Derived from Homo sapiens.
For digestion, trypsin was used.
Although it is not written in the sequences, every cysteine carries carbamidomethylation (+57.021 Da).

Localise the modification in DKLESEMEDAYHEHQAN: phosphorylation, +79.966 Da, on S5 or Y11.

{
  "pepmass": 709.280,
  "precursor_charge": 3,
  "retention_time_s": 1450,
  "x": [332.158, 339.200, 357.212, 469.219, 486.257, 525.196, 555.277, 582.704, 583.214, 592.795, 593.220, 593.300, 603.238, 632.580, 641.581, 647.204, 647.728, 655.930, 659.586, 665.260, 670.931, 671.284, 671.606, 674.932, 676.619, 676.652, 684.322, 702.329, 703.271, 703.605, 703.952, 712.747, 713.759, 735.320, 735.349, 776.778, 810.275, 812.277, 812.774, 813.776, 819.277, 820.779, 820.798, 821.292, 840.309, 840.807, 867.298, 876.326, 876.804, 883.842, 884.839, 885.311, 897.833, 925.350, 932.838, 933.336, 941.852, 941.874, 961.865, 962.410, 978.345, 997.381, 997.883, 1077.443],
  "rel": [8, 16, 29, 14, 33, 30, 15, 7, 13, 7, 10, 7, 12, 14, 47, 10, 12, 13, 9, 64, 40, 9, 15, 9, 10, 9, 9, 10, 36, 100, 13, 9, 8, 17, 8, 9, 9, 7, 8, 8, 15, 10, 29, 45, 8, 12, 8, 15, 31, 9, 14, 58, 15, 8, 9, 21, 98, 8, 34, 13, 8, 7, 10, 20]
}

The site turns out to be Y11: DKLESEMEDAY(ph)HEHQAN. What is seen for y8++ at 525.196, b8 at 962.410 and b9 at 1077.443 fits Y11 and does not fit S5.

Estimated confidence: high
Matched peaks:
y3 332.158
b3-H2O 339.200
b3 357.212
y4 469.219
b4 486.257
y8++ 525.196
b5-H2O 555.277
y9++ 582.704
y16+++ 670.931
parent-H3PO4+++ 676.619
b6-H2O 684.322
b6 702.329
parent-H2O+++ 703.271
parent-NH3+++ 703.605
y11++ 712.747
y6 735.320
y13-NH3++ 812.277
y13-NH3++ M+1 812.774
y13++ 820.779
b13-NH3++ 820.798
b13-NH3++ M+1 821.292
y14-NH3++ 876.804
y14++ 885.311
b14++ 897.833
y15-H2O++ 932.838
y15-NH3++ 933.336
y15++ 941.852
b15++ 961.865
b8 962.410
y7 978.345
b16++ 997.381
b16++ M+1 997.883
b9 1077.443